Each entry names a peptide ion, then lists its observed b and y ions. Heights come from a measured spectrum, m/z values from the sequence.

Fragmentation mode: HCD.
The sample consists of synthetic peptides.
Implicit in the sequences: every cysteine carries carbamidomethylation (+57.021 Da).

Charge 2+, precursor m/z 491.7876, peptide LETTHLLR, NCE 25
175.1190 103 y1
243.1339 470 b2
269.6766 97 y4(2+)
288.2030 98 y2
320.2005 83 y5(2+)
344.1816 75 b3
370.7243 635 y6(2+)
401.2871 145 y3
435.2456 359 y7(2+)
445.2293 12 b4
538.3460 282 y4
582.2882 52 b5
639.3937 274 y5
695.3723 55 b6
740.4413 999 y6
808.4564 45 b7
869.4839 145 y7

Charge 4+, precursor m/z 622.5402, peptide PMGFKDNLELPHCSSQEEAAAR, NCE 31
175.1190 342 y1
194.6188 39 y4(2+)
229.1005 280 b2
246.1561 196 y2
286.1220 65 b3
317.1932 457 y3
338.6598 61 b6(2+)
388.2303 999 y4
395.6812 57 b7(2+)
433.1904 137 b4
452.2233 81 b8(2+)
460.5641 51 b12(3+)
513.9076 141 b13(3+)
516.7446 170 b9(2+)
517.2729 813 y5
542.9183 107 b14(3+)
554.7380 83 y10(2+)
561.2853 117 b5
566.6019 63 y15(3+)
571.9290 109 b15(3+)
573.2866 183 b10(2+)
614.6152 68 b16(3+)
621.8130 66 b11(2+)
642.9586 30 y17(3+)
646.3155 704 y6
657.6293 107 b17(3+)
671.7939 973 y12(2+)
685.6569 194 y18(3+)
690.3425 190 b12(2+)
700.6436 50 b18(3+)
728.3359 216 y13(2+)
734.6796 71 y19(3+)
748.0016 305 b20(3+)
753.6868 698 y20(3+)
774.3741 224 y7
790.3552 94 b7
792.8572 166 y14(2+)
797.3669 652 y21(3+)
813.8738 83 b14(2+)
849.3992 149 y15(2+)
857.3898 174 b15(2+)
861.4061 215 y8
903.4393 76 b8
906.4207 115 y16(2+)
921.4191 150 b16(2+)
948.4381 296 y9
963.9341 163 y17(2+)
985.9404 137 b17(2+)
1027.9817 80 y18(2+)
1032.4819 90 b9
1050.4617 59 b18(2+)
1108.4688 248 y10
1145.5659 123 b10
1245.5277 45 y11
1342.5804 87 y12

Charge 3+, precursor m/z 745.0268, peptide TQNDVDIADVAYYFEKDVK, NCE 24
147.1128 15 y1
230.1135 336 b2
246.1812 96 y2
344.1565 18 b3
459.1834 39 b4
558.2518 17 b5
618.3457 12 y5
631.3268 13 y10(2+)
673.2787 14 b6
688.8403 17 y11(2+)
724.3588 52 y12(2+)
765.4141 15 y6
780.9009 63 y13(2+)
786.3629 10 b7
838.4143 193 y14(2+)
887.9485 158 y15(2+)
928.4775 40 y7
945.4620 134 y16(2+)
994.4496 86 b17(2+)
1002.4835 999 y17(2+)
1091.5408 52 y8
1162.5779 55 y9
1261.6464 11 y10
1376.6732 18 y11
1447.7103 19 y12

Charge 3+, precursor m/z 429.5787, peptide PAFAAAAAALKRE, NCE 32
148.0604 10 y1
169.0972 999 b2
216.6319 11 y3(2+)
273.1739 161 y4(2+)
304.1616 177 y2
308.6925 280 y5(2+)
316.1656 370 b3
344.2110 342 y6(2+)
379.7296 311 y7(2+)
387.2027 345 b4
415.2481 320 y8(2+)
432.2565 370 y3
450.7667 359 y9(2+)
458.2398 325 b5
486.2853 305 y10(2+)
529.2769 311 b6
545.3406 414 y4
559.8195 176 y11(2+)
595.3380 110 y12(2+)
600.3140 144 b7
616.3777 549 y5
671.3511 40 b8
687.4148 519 y6
742.3882 8 b9
758.4519 429 y7
829.4890 321 y8
900.5261 286 y9
971.5632 183 y10
1118.6317 5 y11

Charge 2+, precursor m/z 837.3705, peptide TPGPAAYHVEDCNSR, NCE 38
175.1190 198 y1
199.1077 116 b2
256.1292 32 b3
262.1510 32 y2
376.1939 50 y3
495.2562 32 b6
508.7144 144 y8(2+)
512.2484 52 b10(2+)
536.2245 673 y4
590.2460 105 y9(2+)
625.7646 42 y10(2+)
651.2515 320 y5
709.8095 152 y12(2+)
738.3203 174 y13(2+)
780.2941 470 y6
786.8466 196 y14(2+)
879.3625 719 y7
1016.4214 999 y8
1179.4847 545 y9
1250.5219 332 y10
1321.5590 111 y11
1418.6117 115 y12
1475.6332 185 y13

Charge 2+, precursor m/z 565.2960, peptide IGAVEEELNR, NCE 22
171.1128 269 b2
175.1190 41 y1
242.1499 409 b3
289.1619 113 y2
341.2183 308 b4
395.1905 26 y6(2+)
402.2459 107 y3
444.7247 77 y7(2+)
470.2609 127 b5
480.2433 149 y8(2+)
508.7540 83 y9(2+)
531.2885 177 y4
599.3035 51 b6
660.3311 399 y5
728.3461 54 b7
789.3737 999 y6
841.4302 37 b8
888.4421 339 y7
955.4731 17 b9
959.4792 180 y8
1016.5007 361 y9

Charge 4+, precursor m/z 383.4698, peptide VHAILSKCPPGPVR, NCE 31
175.1190 639 y1
186.1237 300 y3(2+)
237.1346 737 b2
274.1874 280 y2
308.1717 522 b3
311.6872 44 y6(2+)
371.2401 999 y3
421.2558 327 b4
428.2616 861 y4
455.2524 423 b8(2+)
455.7500 206 y8(2+)
503.7787 171 b9(2+)
525.3143 363 y5
534.3398 162 b5
621.3719 76 b6
622.3671 230 y6
749.4669 86 b7
782.3978 62 y7

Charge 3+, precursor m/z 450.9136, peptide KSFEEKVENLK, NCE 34
147.1128 783 y1
216.1343 85 b2
260.1969 261 y2
363.2027 63 b3
365.7265 126 y6(2+)
374.2398 374 y3
430.2478 71 y7(2+)
492.2453 79 b4
494.7691 207 y8(2+)
503.2824 728 y4
568.3033 307 y9(2+)
602.3508 999 y5
602.8140 126 b10(2+)
611.8193 833 y10(2+)
621.2878 175 b5
730.4457 407 y6
749.3828 150 b6
859.4883 337 y7
988.5309 398 y8

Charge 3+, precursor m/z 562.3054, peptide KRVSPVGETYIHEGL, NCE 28
132.1019 136 y1
189.1234 99 y2
236.1555 27 b4(2+)
284.6819 542 b5(2+)
318.1660 54 y3
334.2161 999 b6(2+)
362.7269 195 b7(2+)
366.1898 95 y6(2+)
384.2718 20 b3
416.7136 218 y7(2+)
427.2481 666 b8(2+)
455.2249 497 y4
471.3038 127 b4
477.7720 416 b9(2+)
509.7456 46 y9(2+)
559.3036 153 b10(2+)
568.3090 448 y5
607.8062 33 y11(2+)
615.8457 107 b11(2+)
667.4250 509 b6
684.3751 169 b12(2+)
724.4464 240 b7
731.3723 546 y6
748.8964 92 b13(2+)
777.4072 158 b14(2+)
832.4199 672 y7
853.4890 258 b8
954.5367 44 b9
961.4625 120 y8
1018.4840 716 y9
1117.5524 50 y10

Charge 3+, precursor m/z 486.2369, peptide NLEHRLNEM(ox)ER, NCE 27
175.1190 31 y1
228.1343 120 b2
304.1616 5 y2
325.6721 11 b5(2+)
357.1768 41 b3
382.2141 9 b6(2+)
404.1869 2 y6(2+)
439.2356 10 b7(2+)
451.1969 14 y3
482.2375 75 y7(2+)
494.2358 7 b4
503.7569 11 b8(2+)
550.7669 512 y8(2+)
577.2746 7 b9(2+)
580.2396 10 y4
615.2882 999 y9(2+)
641.7959 19 b10(2+)
650.3369 9 b5
671.8303 110 y10(2+)
694.2825 14 y5
807.3665 12 y6

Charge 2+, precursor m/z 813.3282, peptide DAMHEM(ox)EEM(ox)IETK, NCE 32
147.1128 271 y1
187.0713 108 b2
248.1605 999 y2
377.2031 207 y3
455.1707 352 b4
490.2871 157 y4
568.6883 168 b9(2+)
584.2133 395 b5
654.7759 490 y10(2+)
755.8148 123 y12(2+)
766.3651 159 y6
860.2913 184 b7
989.3339 246 b8
1042.4431 115 y8
1136.3693 255 b9
1171.4857 167 y9
1378.4960 156 b11

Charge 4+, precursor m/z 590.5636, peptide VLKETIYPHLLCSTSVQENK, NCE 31
131.0815 357 y2(2+)
147.1128 149 y1
213.1598 124 b2
261.1557 228 y2
309.1663 130 y5(2+)
352.6823 51 y6(2+)
390.1983 143 y3
403.2061 32 y7(2+)
436.5956 37 b11(3+)
470.2973 104 b4
504.9207 37 y13(3+)
518.2569 703 y4
541.3057 190 b9(2+)
571.3450 49 b5
597.8477 225 b10(2+)
617.3253 469 y5
654.3897 283 b11(2+)
684.4291 189 b6
704.3574 999 y6
716.3649 790 y18(3+)
734.4050 286 b12(2+)
756.8774 91 y13(2+)
777.9211 104 b13(2+)
805.4050 516 y7
828.4449 71 b14(2+)
847.4924 108 b7
871.9609 71 b15(2+)
892.4371 70 y8

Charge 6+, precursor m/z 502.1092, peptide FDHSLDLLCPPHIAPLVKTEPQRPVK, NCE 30
147.1128 134 y1
167.1165 10 y4(3+)
242.1537 17 y6(3+)
244.1004 12 b4(2+)
246.1812 11 y2
263.1026 8 b2
343.2340 52 y3
358.1559 177 b6(2+)
361.5487 14 y9(3+)
362.7269 227 y6(2+)
394.5715 10 y10(3+)
400.1616 182 b3
414.6980 32 b7(2+)
427.2481 11 y7(2+)
464.6172 183 y12(3+)
471.2400 16 b8(2+)
487.1936 174 b4
488.2962 37 y13(3+)
499.3351 13 y4
541.8195 248 y9(2+)
571.6772 245 y15(3+)
591.3537 137 y10(2+)
600.2776 78 b5
604.0281 255 y16(3+)
627.3937 15 y5
636.3790 999 y17(3+)
647.8957 39 y11(2+)
685.3679 17 b18(3+)
689.7226 347 y18(3+)
696.4221 415 y12(2+)
715.3046 583 b6
724.4464 478 y6
727.4172 99 y19(3+)
731.9407 196 y13(2+)
773.3796 14 b13(2+)
788.4827 149 y14(2+)
794.4156 17 b21(3+)
808.8981 36 b14(2+)
828.3887 176 b7
853.4890 117 y7
857.0121 61 y15(2+)
905.5385 115 y16(2+)
941.4727 33 b8
954.0649 128 y17(2+)
954.5367 357 y8
1082.6317 66 y9
1181.7001 28 y10